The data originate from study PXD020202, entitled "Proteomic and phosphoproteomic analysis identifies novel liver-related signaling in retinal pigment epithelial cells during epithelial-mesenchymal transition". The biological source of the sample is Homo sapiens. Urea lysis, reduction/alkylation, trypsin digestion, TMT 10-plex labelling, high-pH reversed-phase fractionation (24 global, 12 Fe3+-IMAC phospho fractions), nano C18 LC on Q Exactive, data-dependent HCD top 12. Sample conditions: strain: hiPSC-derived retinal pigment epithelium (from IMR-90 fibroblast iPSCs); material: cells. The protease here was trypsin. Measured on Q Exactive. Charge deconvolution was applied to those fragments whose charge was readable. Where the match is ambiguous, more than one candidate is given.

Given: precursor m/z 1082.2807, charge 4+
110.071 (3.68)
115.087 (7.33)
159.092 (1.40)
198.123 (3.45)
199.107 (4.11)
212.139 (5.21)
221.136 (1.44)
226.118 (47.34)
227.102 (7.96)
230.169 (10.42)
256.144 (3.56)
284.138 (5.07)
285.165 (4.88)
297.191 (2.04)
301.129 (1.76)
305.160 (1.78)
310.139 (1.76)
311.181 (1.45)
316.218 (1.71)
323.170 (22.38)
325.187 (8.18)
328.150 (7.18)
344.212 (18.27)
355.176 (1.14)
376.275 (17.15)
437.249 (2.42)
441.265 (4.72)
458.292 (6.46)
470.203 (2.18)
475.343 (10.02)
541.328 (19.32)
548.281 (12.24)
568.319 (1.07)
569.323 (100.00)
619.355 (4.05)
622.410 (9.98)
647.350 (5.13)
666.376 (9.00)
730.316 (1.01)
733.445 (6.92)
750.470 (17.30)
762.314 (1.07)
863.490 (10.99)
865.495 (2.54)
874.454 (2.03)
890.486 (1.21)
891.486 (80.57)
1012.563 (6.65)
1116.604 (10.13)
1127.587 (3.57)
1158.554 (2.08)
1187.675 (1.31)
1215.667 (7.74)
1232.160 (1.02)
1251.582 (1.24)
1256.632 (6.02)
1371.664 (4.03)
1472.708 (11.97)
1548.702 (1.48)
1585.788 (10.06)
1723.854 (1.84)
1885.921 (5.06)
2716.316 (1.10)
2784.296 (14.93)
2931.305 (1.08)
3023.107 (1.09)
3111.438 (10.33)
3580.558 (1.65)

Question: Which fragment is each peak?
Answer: 376.28 y1+ +K[TMT6plex]; 475.34 y2+ +V; 622.41 y3+ +F; 750.47 y4+ +Q; 865.50 y5+ +D; 1012.56 y6+ +F; 1127.59 y7+ +D; 1256.63 y8+ +E; 1371.66 y9+ +D; 1472.71 y10+ +T; 1585.79 y11+ +L; 1885.92 y13+ +YH; 2784.30 y22+; 3111.44 y25+ +PET; 344.21 b1+ +[TMT6plex]-N; 441.27 b2+ +P; 569.32 b3+ +Q; 666.38 b4+ +P; 891.49 b6+ +PQ; 1116.60 b8+ +PQ; 1215.67 b9+ +V; 733.45 y4-NH3+; 874.45 b6-NH3+; 316.22 a1+; 541.33 a3+; 863.49 a6+; 1187.68 a9+; 198.12 internal-PQ-CO; 199.11 internal-TP; 226.12 internal-PQ; 227.10 internal-PE; 256.14 internal-PW-CO; 284.14 internal-PW; 301.13 internal-YH; 310.14 internal-PET-H2O; 323.17 internal-PQP; 325.19 internal-PQV; 328.15 internal-PET; 355.18 internal-PWA; 470.20 internal-PWAD; 548.28 internal-PQPPQ; 647.35 internal-PPQPQV; 110.07 H immonium; 159.09 W immonium; 230.17 intact tag

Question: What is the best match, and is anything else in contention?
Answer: [TMT6plex]-NPQPPQPQVPETPWADEGGSVYHLTDEDFDQFVK[TMT6plex]
Chance of being right: 99%

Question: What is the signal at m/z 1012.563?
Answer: Peak at m/z 1012.563, assigned y6+: the last 6 residues (FDQFVK), charge 1+.

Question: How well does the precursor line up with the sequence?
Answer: Against the calculated m/z of 1082.2812, the error is -0.5 ppm.